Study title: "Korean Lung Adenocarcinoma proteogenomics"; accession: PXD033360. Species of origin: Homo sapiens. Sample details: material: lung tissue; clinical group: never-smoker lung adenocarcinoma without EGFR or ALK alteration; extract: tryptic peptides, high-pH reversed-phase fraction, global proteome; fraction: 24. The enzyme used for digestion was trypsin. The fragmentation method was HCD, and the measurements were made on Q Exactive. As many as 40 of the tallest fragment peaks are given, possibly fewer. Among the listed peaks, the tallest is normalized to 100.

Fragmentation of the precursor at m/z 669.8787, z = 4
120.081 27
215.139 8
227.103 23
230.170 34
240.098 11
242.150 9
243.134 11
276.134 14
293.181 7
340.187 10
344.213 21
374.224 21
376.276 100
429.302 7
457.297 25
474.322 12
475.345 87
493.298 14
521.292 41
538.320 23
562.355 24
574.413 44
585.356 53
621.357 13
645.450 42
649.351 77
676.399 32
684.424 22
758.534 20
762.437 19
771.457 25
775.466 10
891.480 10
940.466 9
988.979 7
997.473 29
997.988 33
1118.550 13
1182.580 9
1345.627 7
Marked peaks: y1 = 376.276, b3 = 585.356, whole tag = 230.170, y3 = 676.399, immonium F = 120.081, b2 = 457.297, b5 = 771.457, y2 = 562.355, b4 = 684.424, b1 = 344.213, y4 = 775.466, int(PEI) = 340.187, a2 = 429.302
Possible peptides:
- [TMT6plex]-NIQVSPEIFQFLQQVNWK[TMT6plex]	firm, 99%
Modifications: a TMT 6/10/11-plex tag on the N-terminus and a TMT 6/10/11-plex tag on K18 | Elemental formula: C120[13C]8H196N28[15N]2O32 | Precursor mass error: +0.6 ppm | Backbone bonds with an ion: 9 of 17 | From protein: Protein mono-ADP-ribosyltransferase PARP14 (PARP14, Q460N5)